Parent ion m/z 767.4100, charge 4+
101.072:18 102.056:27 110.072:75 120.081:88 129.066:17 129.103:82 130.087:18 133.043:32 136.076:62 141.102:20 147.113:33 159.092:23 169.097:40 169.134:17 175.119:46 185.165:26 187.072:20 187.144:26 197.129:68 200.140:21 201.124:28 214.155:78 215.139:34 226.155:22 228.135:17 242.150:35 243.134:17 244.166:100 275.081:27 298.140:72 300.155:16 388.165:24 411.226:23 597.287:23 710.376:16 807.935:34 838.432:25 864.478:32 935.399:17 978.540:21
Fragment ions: 101.072 is a1; 102.056 is imm E; 110.072 is imm H; 129.103 is y1-H2O; 130.087 is y1-NH3; 133.043 is imm C(cam); 147.113 is y1; 214.155 is a2; 226.155 is y2-H2O; 242.150 is b2; 244.166 is y2; 298.140 is int(PAE); 300.155 is int(EIG); 388.165 is int(LC[Carbamidomethyl]N); 411.226 is int(LPAE); 597.287 is int(PAEIGE); 807.935 is y14++; 838.432 is b8; 978.540 is y8
Sequences that fit:
1. QLPAEIGELC[Carbamidomethyl]NLITLDVAHNQLEHLPK with an M+1 precursor 90%
Mods: carbamidomethylation on C10
Formula: C135H221N37O42S
Bonds covered: 6 of 26

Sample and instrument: Sample source (organism): Homo sapiens. The digesting enzyme was trypsin. Peptides were fragmented with HCD.